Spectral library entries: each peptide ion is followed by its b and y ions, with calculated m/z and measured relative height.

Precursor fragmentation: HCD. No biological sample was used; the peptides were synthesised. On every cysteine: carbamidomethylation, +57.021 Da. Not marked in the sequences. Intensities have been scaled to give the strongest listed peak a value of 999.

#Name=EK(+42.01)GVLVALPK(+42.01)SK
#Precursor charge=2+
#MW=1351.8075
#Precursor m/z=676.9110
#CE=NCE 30
m/z	int	annotation
147.113	20	y1
234.145	40	y2
300.155	220	b2
357.177	190	b3
404.250	30	y3
456.245	130	b4
501.303	999	y4
569.329	70	b5
612.390	20	y11++
614.387	230	y5
668.398	50	b6
685.424	619	y6
739.435	30	b7
784.493	559	y7
852.519	30	b8
897.577	809	y8
996.645	70	y9
1053.667	470	y10

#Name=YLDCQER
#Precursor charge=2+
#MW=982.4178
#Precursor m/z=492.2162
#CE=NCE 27
m/z	int	annotation
175.119	30	y1
277.155	150	b2
304.162	20	y2
354.142	10	y5++
392.182	30	b3
410.685	50	y6++
432.220	40	y3
592.251	160	y4
707.278	999	y5
820.362	190	y6

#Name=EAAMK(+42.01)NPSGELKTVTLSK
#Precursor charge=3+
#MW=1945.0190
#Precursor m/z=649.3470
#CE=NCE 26
m/z	int	annotation
147.113	30	y1
201.087	90	b2
234.145	40	y2
272.124	70	b3
403.165	10	b4
445.289	10	y8++
448.277	10	y4
538.322	20	y10++
573.270	10	b5
581.838	30	y11++
630.364	819	y12++
648.393	40	y6
687.385	999	y13++
772.438	789	y14++
837.958	360	y15++
873.477	340	y16++
1075.636	10	y10
1259.721	70	y12
1373.763	10	y13

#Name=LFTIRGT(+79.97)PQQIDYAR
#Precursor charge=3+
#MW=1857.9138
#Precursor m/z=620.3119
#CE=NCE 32
m/z	int	annotation
175.119	300	y1
246.156	70	y2
261.160	420	b2
362.207	70	b3
409.219	569	y3
495.754	200	y8++
524.246	659	y4
631.393	70	b5
637.330	839	y5
688.414	120	b6
749.364	200	y12++
765.389	849	y6
799.888	999	y13++
807.390	110	b13++
873.422	430	y14++
990.500	769	y8
1094.539	190	b9

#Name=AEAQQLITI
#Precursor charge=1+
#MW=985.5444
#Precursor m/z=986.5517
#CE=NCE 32
m/z	int	annotation
201.087	999	b2
233.150	220	y2
272.124	629	b3
346.234	40	y3
400.183	709	b4
528.241	869	b5
641.325	949	b6
754.409	140	b7
855.457	40	b8